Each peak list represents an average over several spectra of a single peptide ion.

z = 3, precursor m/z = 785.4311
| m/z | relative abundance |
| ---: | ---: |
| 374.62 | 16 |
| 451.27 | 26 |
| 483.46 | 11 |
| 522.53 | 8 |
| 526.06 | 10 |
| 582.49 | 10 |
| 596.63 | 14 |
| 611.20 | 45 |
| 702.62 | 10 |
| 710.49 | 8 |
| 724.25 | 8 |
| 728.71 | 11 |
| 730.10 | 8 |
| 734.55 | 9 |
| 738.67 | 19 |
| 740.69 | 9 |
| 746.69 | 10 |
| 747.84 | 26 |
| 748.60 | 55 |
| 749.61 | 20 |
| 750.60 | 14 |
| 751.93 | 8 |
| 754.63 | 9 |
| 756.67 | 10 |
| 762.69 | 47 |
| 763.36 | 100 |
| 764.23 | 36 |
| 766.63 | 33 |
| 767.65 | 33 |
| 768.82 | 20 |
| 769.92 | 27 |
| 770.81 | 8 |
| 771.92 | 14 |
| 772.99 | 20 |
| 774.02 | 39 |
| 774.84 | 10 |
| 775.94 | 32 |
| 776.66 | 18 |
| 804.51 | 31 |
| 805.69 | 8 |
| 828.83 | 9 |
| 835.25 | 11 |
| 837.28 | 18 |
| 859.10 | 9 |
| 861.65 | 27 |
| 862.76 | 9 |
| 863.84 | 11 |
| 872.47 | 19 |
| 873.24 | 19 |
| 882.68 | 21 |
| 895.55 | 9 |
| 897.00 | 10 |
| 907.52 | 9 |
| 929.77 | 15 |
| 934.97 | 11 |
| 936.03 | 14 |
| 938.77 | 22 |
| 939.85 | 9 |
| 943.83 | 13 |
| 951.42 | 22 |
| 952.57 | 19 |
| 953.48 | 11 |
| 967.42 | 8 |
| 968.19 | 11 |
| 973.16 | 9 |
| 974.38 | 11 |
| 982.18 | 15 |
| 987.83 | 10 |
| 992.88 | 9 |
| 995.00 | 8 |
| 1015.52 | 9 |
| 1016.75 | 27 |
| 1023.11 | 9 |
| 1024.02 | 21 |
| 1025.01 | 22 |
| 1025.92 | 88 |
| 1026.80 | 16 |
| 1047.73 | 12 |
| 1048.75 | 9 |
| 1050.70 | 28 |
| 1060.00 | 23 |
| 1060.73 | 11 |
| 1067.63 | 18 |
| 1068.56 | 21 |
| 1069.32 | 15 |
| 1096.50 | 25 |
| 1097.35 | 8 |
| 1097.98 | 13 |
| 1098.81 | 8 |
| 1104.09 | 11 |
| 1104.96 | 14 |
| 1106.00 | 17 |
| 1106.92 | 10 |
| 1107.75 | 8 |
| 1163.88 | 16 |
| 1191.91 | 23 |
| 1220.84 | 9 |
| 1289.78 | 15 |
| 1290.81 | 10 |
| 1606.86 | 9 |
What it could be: {"(+304.21)-SSPIDFVIGSWIHC(+57.02)K(+304.21)": 0.99}
Modified residues: an iTRAQ 8-plex tag on the N-terminus, carbamidomethylation on C14 and an iTRAQ 8-plex tag on K15
Formula: C94[13C]14H168N26[15N]2O28S
Calculated mass: 2353.2714 Da
Cleavages seen: 11 of 14
From protein: Red chlorophyll catabolite reductase, chloroplastic (RCCR, Q8LDU4)
Stretches of unproven order: P3-D5, C14-K15
Peak labels:
m/z 748.60: y3
m/z 611.20: b9^2+ or y2
m/z 775.94: y10^2+
m/z 804.51: b5
m/z 1050.70: b7
m/z 861.65: y4
m/z 451.27: y1 or a2
m/z 1191.91: y7
m/z 938.77: y13^2+
m/z 749.61: y3 isotope
m/z 872.47: b13^2+
m/z 1163.88: b8
m/z 982.18: y14^2+
m/z 596.63: y7^2+
m/z 1047.73: y5
m/z 526.06: b7^2+
m/z 582.49: b8^2+
m/z 702.62: y9^2+
m/z 1606.86: b12
m/z 862.76: y4 isotope
m/z 1048.75: y5 isotope
m/z 1220.84: b9
m/z 805.69: b5 isotope

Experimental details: The analysed material came from Arabidopsis thaliana. Fragmentation by CID. Fragment masses are of low resolution, good to about 0.5 m/z.